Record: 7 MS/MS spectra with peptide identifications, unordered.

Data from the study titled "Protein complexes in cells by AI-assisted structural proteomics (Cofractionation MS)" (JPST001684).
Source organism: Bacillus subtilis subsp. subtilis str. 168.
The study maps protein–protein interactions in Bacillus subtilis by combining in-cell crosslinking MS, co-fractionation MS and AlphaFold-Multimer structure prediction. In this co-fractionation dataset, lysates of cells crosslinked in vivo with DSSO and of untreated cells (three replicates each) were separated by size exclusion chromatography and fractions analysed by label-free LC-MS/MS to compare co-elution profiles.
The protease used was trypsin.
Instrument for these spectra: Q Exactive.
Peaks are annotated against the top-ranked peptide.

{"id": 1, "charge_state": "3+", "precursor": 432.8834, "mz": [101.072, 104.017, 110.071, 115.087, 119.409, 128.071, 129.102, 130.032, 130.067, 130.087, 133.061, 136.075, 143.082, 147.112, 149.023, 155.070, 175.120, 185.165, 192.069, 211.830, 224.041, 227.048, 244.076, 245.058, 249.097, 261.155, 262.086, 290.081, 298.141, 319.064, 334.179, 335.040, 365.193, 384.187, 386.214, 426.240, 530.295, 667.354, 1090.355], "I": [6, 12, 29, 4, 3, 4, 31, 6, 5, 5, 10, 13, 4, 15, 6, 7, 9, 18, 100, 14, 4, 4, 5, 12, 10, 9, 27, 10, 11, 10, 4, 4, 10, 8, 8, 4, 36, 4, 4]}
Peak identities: y1 = 147.112, y2 = 261.155, y5 = 530.295, y6 = 667.354, y6++ = 334.179, b2 = 290.081, y1-H2O = 129.102, y1-NH3 = 130.087, a2 = 262.086, internal VQH = 365.193, internal PATN = 384.187, immonium Q = 101.072, immonium H = 110.071
Putative IDs: {"DC[+71.0371]IVQHPATNK": "90%"}
Source protein: Uncharacterized RNA methyltransferase YfjO (yfjO, O31545)
Protein positions: 171-181
Taxon: Bacillus subtilis

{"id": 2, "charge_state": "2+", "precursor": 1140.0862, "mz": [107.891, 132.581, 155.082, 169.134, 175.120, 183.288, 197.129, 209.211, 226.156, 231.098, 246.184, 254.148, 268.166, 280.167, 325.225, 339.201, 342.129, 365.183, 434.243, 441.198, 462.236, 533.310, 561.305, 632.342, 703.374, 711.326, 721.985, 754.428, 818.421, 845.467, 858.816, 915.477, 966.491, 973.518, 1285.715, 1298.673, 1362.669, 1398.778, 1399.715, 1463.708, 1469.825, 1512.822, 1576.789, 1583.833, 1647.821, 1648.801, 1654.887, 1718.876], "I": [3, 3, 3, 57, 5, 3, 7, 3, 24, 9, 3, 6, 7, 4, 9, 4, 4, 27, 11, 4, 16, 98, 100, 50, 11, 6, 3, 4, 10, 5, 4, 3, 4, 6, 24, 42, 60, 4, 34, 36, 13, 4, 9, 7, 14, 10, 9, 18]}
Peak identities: y1 = 175.120, y7 = 818.421, y11 = 1362.669, y12 = 1463.708, y13 = 1576.789, y14 = 1647.821, y15 = 1718.876, b4 = 365.183, b5 = 462.236, b6 = 561.305, b7 = 632.342, b8 = 703.374, y7-CH4SO = 754.428, y11-CH4SO = 1298.673, y12-CH4SO = 1399.715, y14-CH4SO = 1583.833, a3 = 280.167, a5 = 434.243, a6 = 533.310, internal GP = 155.082, internal PV-CO = 169.134, internal PV = 197.129, internal PVG = 254.148, internal PVA = 268.166, internal PVAA = 339.201
Putative IDs: {"(pyro)-QPVGPVAAITPWNFPNAM(ox)ITR": "90%"}
Calculated monoisotopic mass: 2278.1569 Da
Explained intensity: 80%
Source protein: Succinate-semialdehyde dehydrogenase [NADP(+)] (gabD, P94428)
Protein positions: 122-142
Taxon: Bacillus subtilis

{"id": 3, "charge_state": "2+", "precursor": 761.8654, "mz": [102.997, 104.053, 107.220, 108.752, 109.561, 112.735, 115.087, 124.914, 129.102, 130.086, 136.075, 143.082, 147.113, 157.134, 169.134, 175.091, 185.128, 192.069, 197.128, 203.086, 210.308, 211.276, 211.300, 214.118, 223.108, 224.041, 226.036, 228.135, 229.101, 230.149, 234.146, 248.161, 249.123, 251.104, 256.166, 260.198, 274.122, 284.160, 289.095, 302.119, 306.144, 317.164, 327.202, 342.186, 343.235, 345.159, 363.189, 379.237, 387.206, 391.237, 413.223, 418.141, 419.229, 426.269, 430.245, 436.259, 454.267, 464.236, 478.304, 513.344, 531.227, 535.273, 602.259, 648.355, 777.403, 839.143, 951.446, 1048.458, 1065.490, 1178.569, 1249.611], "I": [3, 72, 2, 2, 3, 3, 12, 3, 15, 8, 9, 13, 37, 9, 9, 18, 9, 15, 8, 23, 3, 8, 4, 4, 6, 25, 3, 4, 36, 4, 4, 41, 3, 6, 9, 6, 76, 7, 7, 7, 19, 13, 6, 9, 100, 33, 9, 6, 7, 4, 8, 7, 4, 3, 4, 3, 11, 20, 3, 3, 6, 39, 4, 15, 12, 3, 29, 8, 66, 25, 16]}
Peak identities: y1 = 147.113, y2 = 248.161, y3 = 363.189, y4 = 464.236, y5 = 535.273, y6 = 648.355, y7 = 777.403, y8 = 951.446, y9 = 1065.490, y10 = 1178.569, y11 = 1249.611, b2 = 143.082, b3 = 274.122, b4 = 345.159, y1-H2O = 129.102, y1-NH3 = 130.086, y2-H2O = 230.149, y9-NH3 = 1048.458, a2 = 115.087, a4 = 317.164, internal AL-CO = 157.134, internal AM-CO = 175.091, internal AL = 185.128, internal AM = 203.086, internal LN = 228.135, internal NC[+71.0371] = 289.095, internal AMAL = 387.206, internal NC[+71.0371]E = 418.141, internal LNC[+71.0371]E = 531.227, immonium M = 104.053
Putative IDs: {"AAMALNC[+71.0371]EIATDTK": "90%"}
Source protein: Aspartyl/glutamyl-tRNA(Asn/Gln) amidotransferase subunit B (gatB, O30509)
Protein positions: 62-75
Taxon: Bacillus subtilis

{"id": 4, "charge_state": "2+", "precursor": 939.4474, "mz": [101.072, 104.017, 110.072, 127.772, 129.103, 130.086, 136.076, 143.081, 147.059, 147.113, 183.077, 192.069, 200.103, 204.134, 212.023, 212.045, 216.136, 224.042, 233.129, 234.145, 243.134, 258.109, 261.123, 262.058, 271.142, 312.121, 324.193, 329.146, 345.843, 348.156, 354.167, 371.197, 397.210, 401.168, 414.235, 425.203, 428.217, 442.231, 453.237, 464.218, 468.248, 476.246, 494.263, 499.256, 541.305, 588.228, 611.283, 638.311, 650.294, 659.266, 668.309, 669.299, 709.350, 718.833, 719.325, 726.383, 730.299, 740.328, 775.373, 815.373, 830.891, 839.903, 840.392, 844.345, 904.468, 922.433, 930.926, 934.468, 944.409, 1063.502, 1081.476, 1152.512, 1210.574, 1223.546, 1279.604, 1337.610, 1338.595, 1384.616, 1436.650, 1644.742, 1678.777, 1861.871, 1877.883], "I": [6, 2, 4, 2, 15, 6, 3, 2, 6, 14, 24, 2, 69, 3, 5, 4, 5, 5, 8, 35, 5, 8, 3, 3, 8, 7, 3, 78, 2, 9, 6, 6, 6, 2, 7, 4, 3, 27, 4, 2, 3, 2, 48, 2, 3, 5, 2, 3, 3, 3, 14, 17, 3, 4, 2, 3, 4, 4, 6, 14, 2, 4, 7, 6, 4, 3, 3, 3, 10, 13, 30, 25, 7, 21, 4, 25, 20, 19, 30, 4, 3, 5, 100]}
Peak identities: y1 = 147.113, y2 = 234.145, y3 = 397.210, y4 = 494.263, y5 = 668.309, y6 = 815.373, y7 = 944.409, y8 = 1081.476, y9 = 1152.512, y10 = 1223.546, y11 = 1337.610, y11++ = 669.299, y12 = 1436.650, y12++ = 718.833, y13++ = 775.373, y14 = 1678.777, y14++ = 839.903, b2 = 200.103, b3 = 329.146, b4 = 442.231, b5 = 541.305, b7 = 726.383, b9 = 934.468, b10 = 1063.502, b11 = 1210.574, b12 = 1384.616, b14 = 1644.742, y1-H2O = 129.103, y1-NH3 = 130.086, y2-H2O = 216.136, y4-H2O = 476.246, y5-H2O = 650.294, y14-H2O++ = 830.891, b2-NH3 = 183.077, b3-NH3 = 312.121, b4-NH3 = 425.203, b6-NH3 = 638.311, b7-NH3 = 709.350, a4 = 414.235, precursor-NH3++ = 930.926, precursor = 1877.883, internal AA = 143.081, internal PY-CO = 233.129, internal EL = 243.134, internal QE = 258.109, internal PY = 261.123, internal PYS = 348.156, immonium Q = 101.072, immonium H = 110.072, immonium Y = 136.076
Putative IDs: {"AQELVNAAHEFC[+71.0371]PYSK": "90%"}
Source protein: Organic hydroperoxide resistance protein OhrB (ohrB, P80242)
Protein positions: 108-123
Taxon: Bacillus subtilis

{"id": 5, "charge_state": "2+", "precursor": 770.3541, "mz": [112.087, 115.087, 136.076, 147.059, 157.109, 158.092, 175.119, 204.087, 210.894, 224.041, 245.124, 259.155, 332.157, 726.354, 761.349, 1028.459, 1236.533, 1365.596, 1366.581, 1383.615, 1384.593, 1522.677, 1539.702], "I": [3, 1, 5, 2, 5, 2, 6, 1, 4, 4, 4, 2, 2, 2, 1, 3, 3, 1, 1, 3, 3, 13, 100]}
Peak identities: y1 = 175.119, y10 = 1236.533, y11 = 1383.615, b6 = 726.354, b8 = 1028.459, b11 = 1365.596, y1-H2O = 157.109, y1-NH3 = 158.092, y2-NH3 = 245.124, y3-NH3 = 332.157, y11-NH3 = 1366.581, precursor-H2O++ = 761.349, precursor = 1539.702, immonium R-NH3 = 112.087, immonium Y = 136.076
Putative IDs: {"RFTASYC[+71.0371]QYSSR": "90%"}
Source protein: scyllo-inositol 2-dehydrogenase (NADP(+)) IolU (iolU, O05265)
Protein positions: 144-155
Taxon: Bacillus subtilis

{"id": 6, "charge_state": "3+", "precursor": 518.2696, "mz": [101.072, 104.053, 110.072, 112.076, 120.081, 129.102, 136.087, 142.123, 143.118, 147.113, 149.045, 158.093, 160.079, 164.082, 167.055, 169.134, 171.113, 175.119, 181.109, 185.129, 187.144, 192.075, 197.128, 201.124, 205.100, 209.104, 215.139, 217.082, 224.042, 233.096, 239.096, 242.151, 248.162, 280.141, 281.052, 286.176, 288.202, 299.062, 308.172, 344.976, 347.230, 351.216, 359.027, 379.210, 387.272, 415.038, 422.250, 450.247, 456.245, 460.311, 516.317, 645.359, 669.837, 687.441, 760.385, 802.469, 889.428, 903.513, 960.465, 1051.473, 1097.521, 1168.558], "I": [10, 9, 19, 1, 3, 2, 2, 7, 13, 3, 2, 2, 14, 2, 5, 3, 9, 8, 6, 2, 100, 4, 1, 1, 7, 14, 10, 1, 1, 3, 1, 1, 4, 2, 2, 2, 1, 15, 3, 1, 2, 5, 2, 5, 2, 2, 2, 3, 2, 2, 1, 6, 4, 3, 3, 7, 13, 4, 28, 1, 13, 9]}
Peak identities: y1 = 175.119, y2 = 288.202, y3 = 387.272, y4 = 516.317, y5 = 645.359, y6 = 760.385, y7 = 889.428, y8 = 960.465, y9 = 1097.521, y10 = 1168.558, y12++ = 669.837, b2 = 215.139, b3 = 286.176, y1-NH3 = 158.093, b2-H2O = 197.128, a2 = 187.144, internal AV-CO = 143.118, internal AV = 171.113, internal AH-CO = 181.109, internal IA = 185.129, internal AH = 209.104, internal AVA = 242.151, internal AHA = 280.141, internal VAH = 308.172, internal AVAH = 379.210, immonium H = 110.072
Putative IDs: {"TIAVAHAEDEEVIR": "99%"}
Calculated monoisotopic mass: 1551.7893 Da
Explained intensity: 67%
Source protein: Probable phosphate butyryltransferase (yqiS, P54530)
Protein positions: 17-30
Taxon: Bacillus subtilis

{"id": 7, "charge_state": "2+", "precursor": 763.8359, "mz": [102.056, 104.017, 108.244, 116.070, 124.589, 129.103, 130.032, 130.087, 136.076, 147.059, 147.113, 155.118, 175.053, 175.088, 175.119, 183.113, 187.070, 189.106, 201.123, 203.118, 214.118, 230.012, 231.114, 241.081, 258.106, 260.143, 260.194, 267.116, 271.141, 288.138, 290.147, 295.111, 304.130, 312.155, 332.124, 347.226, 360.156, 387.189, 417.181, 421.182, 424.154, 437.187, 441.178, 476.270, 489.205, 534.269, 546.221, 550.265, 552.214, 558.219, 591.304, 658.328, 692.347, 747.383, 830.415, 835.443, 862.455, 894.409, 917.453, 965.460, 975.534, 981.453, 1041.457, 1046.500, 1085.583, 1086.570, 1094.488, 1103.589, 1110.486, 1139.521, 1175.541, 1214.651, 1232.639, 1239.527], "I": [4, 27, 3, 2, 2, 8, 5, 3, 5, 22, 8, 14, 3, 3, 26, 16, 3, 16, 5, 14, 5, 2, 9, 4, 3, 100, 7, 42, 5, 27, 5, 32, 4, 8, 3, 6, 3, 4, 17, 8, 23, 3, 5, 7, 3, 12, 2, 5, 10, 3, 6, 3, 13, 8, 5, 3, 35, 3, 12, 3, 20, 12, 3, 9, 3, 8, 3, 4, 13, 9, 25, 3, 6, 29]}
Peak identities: y1 = 175.119, y2 = 290.147, y3 = 421.182, y4 = 534.269, y6 = 747.383, y7 = 894.409, y8 = 981.453, y9 = 1110.486, y10 = 1239.527, b2 = 288.138, b3 = 417.181, b4 = 546.221, y7-CH4SO = 830.415, y8-CH4SO = 917.453, y10-CH4SO = 1175.541, a1 = 147.059, a2 = 260.143, internal IMD = 360.156, immonium E = 102.056
Putative IDs: {"C[+71.0371]LEESM[+15.9949]NVIMDR": "90%"}
Source protein: Surfactin synthase subunit 3 (srfAC, Q08787)
Protein positions: 51-62
Taxon: Bacillus subtilis